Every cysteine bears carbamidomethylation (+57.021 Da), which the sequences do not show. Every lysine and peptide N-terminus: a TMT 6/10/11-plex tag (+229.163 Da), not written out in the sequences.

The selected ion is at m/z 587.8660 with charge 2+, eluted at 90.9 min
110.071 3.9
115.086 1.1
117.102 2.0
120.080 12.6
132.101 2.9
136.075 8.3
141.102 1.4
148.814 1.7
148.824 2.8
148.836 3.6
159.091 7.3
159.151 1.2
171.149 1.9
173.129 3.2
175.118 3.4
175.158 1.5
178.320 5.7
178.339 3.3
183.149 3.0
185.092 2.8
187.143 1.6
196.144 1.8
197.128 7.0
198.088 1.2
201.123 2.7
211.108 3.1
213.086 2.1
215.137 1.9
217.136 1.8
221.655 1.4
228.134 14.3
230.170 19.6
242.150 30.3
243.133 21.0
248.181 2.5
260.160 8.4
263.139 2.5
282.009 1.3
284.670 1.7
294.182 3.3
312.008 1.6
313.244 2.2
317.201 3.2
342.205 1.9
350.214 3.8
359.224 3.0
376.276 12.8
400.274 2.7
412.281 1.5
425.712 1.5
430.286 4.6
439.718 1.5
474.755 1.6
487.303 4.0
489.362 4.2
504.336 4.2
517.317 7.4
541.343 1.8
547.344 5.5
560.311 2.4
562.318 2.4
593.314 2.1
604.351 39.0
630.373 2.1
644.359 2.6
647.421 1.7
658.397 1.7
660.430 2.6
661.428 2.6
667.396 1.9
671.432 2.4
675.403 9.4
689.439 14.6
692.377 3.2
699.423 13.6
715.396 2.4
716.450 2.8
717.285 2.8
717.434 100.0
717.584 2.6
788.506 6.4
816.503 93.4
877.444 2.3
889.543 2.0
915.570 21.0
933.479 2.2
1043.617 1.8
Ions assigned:
132.101	y1
260.160	y2
359.224	y3
317.201	b1
430.286	b2
517.317	b3
604.351	b4
717.434	b5
816.503	b6
915.570	b7
242.150	y2-H2O
243.133	y2-NH3
342.205	y3-NH3
699.423	b5-H2O
689.439	a5
788.506	a6
173.129	internal LS-CO
201.123	internal LS
228.134	internal VQ
230.170	intact tag
Candidate: SLSSLVVQL
Probability: 99%
Calculated monoisotopic mass: 1173.7172 Da | Intensity explained: 67% | Bond coverage: 8 of 8 | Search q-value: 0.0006 | Protein's organism: Homo sapiens | Precursor neutral mass: 1173.717 Da | Termini: one end was not made by the enzyme

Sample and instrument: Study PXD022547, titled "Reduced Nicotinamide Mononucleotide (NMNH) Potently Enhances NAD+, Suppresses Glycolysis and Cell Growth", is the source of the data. Sample species: Homo sapiens. Proteins were proteolysed with trypsin. Instrument: Orbitrap Fusion Lumos; fragmentation: HCD.